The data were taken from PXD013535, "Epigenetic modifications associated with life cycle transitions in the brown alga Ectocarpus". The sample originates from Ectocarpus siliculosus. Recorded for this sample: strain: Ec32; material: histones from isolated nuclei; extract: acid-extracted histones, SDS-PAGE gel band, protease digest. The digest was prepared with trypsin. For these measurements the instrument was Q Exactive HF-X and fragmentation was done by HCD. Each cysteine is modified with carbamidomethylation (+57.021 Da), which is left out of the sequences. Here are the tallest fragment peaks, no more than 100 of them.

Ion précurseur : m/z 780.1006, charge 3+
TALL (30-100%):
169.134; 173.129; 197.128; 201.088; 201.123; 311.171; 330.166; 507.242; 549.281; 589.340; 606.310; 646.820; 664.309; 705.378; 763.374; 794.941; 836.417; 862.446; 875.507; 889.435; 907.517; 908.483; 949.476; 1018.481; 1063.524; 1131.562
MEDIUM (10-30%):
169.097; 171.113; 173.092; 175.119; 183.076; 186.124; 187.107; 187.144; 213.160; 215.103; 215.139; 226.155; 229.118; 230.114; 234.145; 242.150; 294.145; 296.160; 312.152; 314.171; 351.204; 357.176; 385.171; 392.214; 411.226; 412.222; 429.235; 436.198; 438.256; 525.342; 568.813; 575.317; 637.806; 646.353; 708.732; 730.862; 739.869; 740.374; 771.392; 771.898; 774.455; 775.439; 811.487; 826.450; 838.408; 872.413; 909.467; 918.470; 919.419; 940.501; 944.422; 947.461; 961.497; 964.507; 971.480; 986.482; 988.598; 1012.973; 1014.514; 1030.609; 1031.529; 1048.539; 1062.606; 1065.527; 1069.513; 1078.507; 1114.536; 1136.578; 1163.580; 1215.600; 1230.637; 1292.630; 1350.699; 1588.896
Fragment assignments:
a2+ 187.11
b2+ 215.10
b3-H2O+ 294.15
b3+ 312.15
b4+ 411.23
y8++ 438.26
y5-CH4SO+ 525.34
y5+ 589.34
y19+++ 708.73
y7+ 774.46
y14++ 794.94
y8+ 875.51
y16++ 907.52
y9+ 988.60
y19-CH4SO++ 1030.61
y19++ 1062.61
b12+ 1350.70
y14+ 1588.90
Candidate peptides:
1) [Acetyl]-ATPVNPKPFLNELTGKPVM[Oxidation]VK (0.90)
Chemical formula: C107H176N26O30S
Explained intensity: 17%
Bond coverage: 9 of 20
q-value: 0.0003
Protein: Sm protein F (SmF, D7FWG1)
Neutral mass: 2337.280 Da
Residues the ladder does not order: A1-T2, P6-K7, P8-E12, G15-K16, P17-K21
Further peaks fit a co-eluting peptide: LTGM[Oxidation]SFRVPTADVSVVDLTCR, 3+, precursor 780.73. Ions: y1+ 175.12, b2+ 215.14, y3+ 436.20, y4+ 549.28, y5+ 664.31, y6+ 763.37, y7+ 862.45, y8+ 949.48, y10+ 1163.58, b12+ 1292.63